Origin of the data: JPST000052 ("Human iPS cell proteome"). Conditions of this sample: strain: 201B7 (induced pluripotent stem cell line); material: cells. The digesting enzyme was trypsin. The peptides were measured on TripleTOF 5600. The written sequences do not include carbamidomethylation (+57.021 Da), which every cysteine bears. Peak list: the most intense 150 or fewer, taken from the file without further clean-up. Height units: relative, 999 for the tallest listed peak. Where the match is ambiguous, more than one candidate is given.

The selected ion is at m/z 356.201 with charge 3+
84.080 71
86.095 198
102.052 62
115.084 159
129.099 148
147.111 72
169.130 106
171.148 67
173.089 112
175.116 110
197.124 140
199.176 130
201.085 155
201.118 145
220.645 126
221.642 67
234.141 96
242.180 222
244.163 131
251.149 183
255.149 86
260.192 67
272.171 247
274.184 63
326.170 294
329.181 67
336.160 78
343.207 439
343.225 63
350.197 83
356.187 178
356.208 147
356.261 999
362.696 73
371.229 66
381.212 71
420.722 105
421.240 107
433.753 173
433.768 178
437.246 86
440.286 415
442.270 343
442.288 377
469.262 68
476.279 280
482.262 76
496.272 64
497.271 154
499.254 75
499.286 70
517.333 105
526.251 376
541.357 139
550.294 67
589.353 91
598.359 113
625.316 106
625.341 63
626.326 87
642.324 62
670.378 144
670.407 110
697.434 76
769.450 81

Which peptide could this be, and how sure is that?
AEPVEVVAPR, 99%

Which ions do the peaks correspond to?
a2 (173.089) | y1 (175.116) | b2 (201.085) | y4^2+ (221.642) | y2-NH3 (255.149) | y2 (272.171) | int. EPV (326.170) | y3 (343.207) | precursor-H2O^3+ (350.197) | y8^2+ (433.753) | y4 (442.270) | b5 (526.251) | b6 (625.316) | y6 (670.378) | y7 (769.450)

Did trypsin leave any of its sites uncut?
No missed cleavages.

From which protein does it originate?
Poly [ADP-ribose] polymerase 1 (PARP1, P09874), residues 487 to 496.

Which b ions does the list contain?
b2, b5 and b6.

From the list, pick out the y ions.
y1, y2, y3, y4, y6, y7 and y8.